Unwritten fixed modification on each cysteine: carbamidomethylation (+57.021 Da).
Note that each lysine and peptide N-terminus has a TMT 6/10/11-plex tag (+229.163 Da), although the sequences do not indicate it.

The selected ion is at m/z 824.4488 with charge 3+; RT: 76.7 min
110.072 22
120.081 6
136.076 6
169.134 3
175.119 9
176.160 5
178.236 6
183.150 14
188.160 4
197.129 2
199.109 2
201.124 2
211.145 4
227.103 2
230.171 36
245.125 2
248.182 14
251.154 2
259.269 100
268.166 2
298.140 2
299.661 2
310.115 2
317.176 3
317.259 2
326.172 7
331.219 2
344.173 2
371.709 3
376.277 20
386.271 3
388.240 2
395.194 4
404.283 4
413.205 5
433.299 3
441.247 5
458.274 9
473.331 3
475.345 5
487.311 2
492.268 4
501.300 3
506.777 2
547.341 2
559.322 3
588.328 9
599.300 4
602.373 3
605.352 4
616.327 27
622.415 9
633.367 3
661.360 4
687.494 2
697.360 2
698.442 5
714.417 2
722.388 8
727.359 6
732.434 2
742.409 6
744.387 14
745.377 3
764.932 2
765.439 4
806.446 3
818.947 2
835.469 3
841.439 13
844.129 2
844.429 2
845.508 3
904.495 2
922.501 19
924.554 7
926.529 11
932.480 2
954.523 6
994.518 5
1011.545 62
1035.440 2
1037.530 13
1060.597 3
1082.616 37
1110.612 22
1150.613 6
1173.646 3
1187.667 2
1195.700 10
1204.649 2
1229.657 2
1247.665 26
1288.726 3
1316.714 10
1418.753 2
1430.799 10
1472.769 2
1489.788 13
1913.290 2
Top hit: RDDQPIGVIPIDSIYTPVSR picked at isotope +1
Match probability: 40%
Assigned peaks: imm. Y (136.08) | y1 (175.12) | tag ion (230.17) | y2-NH3 (245.13) | b2++ (251.15) | int(PIG) (268.17) | b3-H2O++ (299.66) | int(PID) (326.17) | b1 (386.27) | int(PIDS) (413.21) | y4-NH3 (441.25) | y4 (458.27) | b2 (501.30) | y5 (559.32) | a3 (588.33) | b3-NH3 (599.30) | b3 (616.33) | y6 (722.39) | b4-NH3 (727.36) | b4 (744.39) | y7 (835.47) | b5 (841.44) | y8-H2O (904.50) | y8 (922.50) | a6 (926.53) | b6 (954.52) | b7-NH3 (994.52) | b7 (1011.55) | y9 (1037.53) | a8 (1082.62) | b8 (1110.61) | y10 (1150.61) | y11-H2O (1229.66) | y11 (1247.67)

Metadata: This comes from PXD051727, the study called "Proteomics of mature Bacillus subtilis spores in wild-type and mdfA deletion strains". Sample source (organism): Bacillus subtilis PY79. The peptides come from proteins digested with trypsin. Tandem mass spectra were obtained on Orbitrap Fusion.